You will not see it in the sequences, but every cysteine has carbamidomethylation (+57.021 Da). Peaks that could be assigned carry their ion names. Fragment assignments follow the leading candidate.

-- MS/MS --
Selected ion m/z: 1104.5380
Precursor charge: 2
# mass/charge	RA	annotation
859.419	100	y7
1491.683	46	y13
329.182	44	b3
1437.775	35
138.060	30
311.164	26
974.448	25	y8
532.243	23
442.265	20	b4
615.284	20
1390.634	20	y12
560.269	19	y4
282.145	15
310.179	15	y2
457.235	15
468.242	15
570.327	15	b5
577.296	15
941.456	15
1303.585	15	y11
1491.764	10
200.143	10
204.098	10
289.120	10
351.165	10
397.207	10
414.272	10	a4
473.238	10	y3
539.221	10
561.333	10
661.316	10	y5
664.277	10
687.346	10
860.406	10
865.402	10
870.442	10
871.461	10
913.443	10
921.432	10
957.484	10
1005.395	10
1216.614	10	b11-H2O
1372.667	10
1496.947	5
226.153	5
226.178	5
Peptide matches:
- ITNLQFTSSLEDPTTSYYK - firm, 99%
Modified residues: none
Elemental formula: C99H150N22O35
Monoisotopic mass: 2207.0634 Da
Precursor mass error: -0.9 ppm
Share of listed intensity explained: 46%
Bonds covered: 12 of 18
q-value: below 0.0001
Residues whose order the peaks leave open: I1-N3, S9-E11, P13-T14, Y18-K19

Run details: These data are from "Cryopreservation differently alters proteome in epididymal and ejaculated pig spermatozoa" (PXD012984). Taxonomy: Sus scrofa domesticus. The sample: material: spermatozoa. Protease for the digest: trypsin. Acquisition instrument: TripleTOF 5600.